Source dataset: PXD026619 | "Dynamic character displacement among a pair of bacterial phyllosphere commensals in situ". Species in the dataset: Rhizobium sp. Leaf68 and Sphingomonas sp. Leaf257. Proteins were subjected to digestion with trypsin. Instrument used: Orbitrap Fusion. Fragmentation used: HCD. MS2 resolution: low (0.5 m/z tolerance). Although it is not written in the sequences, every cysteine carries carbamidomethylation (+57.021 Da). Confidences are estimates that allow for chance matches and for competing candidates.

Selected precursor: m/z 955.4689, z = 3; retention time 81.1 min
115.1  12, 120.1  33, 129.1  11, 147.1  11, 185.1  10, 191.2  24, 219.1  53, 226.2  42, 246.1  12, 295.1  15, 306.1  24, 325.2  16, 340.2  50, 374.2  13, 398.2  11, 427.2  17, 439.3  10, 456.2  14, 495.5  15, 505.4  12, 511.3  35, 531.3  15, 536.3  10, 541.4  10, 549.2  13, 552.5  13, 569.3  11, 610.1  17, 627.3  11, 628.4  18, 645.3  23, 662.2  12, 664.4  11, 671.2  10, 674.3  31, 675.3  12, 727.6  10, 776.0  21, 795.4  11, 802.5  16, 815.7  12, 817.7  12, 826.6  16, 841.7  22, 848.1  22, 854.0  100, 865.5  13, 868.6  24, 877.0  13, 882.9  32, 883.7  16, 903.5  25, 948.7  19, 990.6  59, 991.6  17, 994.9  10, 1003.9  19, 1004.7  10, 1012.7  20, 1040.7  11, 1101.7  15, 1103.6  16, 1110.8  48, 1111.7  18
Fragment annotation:
| m/z | ion |
|---|---|
| 147.1 | y1 +K |
| 246.1 | y2 +V |
| 374.2 | y3 +Q |
| 511.3 | y4 +H |
| 674.3 | y5 +Y |
| 802.5 | y6 +Q |
| 903.5 | y7 +T |
| 990.6 | y8 +S |
| 1103.6 | y9 +I |
| 552.5 | y9(2+) |
| 776.0 | y14(2+) |
| 826.6 | y15(2+) +T |
| 948.7 | y17(2+) +ML |
| 1012.7 | y18(2+) +Q |
| 1110.8 | y20(2+) +PV |
| 854.0 | y23(3+) +PQN |
| 219.1 | b2 +FA |
| 306.1 | b3 +S |
| 531.3 | b5 +PQ |
| 645.3 | b6 +N |
| 129.1 | y1-18 |
| 627.3 | b6-18 |
| 191.2 | a2 |
| 882.9 | y16(2+) or y24(3+) |
| 120.1 | imm. F |
| 675.3 | y5 M+1 |
| 991.6 | y8 M+1 |
ID: FASPQNPVQMLTGSSTDISTQYHQVK, probability 99%
Molecular formula: C124H194N34O42S
Share of listed intensity explained: 56%
Protein: FdhF/YdeP family oxidoreductase (N4G62_17885, A0ABU5LVE4)
Location: 257-282